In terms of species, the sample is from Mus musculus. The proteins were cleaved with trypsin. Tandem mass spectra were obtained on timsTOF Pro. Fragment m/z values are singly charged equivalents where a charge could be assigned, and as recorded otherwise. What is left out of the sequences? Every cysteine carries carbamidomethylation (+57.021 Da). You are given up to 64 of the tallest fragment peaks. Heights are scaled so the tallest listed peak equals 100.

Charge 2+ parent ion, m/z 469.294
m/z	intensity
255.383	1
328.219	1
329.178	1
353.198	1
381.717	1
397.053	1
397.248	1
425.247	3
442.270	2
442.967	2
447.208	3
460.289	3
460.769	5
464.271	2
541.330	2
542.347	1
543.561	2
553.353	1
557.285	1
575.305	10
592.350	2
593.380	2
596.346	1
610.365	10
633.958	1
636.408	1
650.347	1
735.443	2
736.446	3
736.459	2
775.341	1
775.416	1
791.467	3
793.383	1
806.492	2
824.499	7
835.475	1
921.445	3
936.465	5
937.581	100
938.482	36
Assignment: LK[hydroxyisobutyryl]NVIHK
Probability correct: 40%
Could also be: -
Explained peaks:
255.383	1	unassigned
328.219	1	b2
329.178	1	unassigned
353.198	1	unassigned
381.717	1	unassigned
397.053	1	unassigned
397.248	1	y3
425.247	3	b3-NH3
442.270	2	b3
442.967	2	unassigned
447.208	3	unassigned
460.289	3	precursor-H2O++
460.769	5	precursor-NH3++
464.271	2	unassigned
541.330	2	b4
542.347	1	unassigned
543.561	2	unassigned
553.353	1	unassigned
557.285	1	unassigned
575.305	10	unassigned
592.350	2	unassigned
593.380	2	unassigned
596.346	1	unassigned
610.365	10	y5
633.958	1	unassigned
636.408	1	b5-H2O
650.347	1	unassigned
735.443	2	unassigned
736.446	3	unassigned
736.459	2	unassigned
775.341	1	unassigned
775.416	1	unassigned
791.467	3	b6
793.383	1	unassigned
806.492	2	unassigned
824.499	7	y6
835.475	1	unassigned
921.445	3	unassigned
936.465	5	unassigned
937.581	100	precursor
938.482	36	unassigned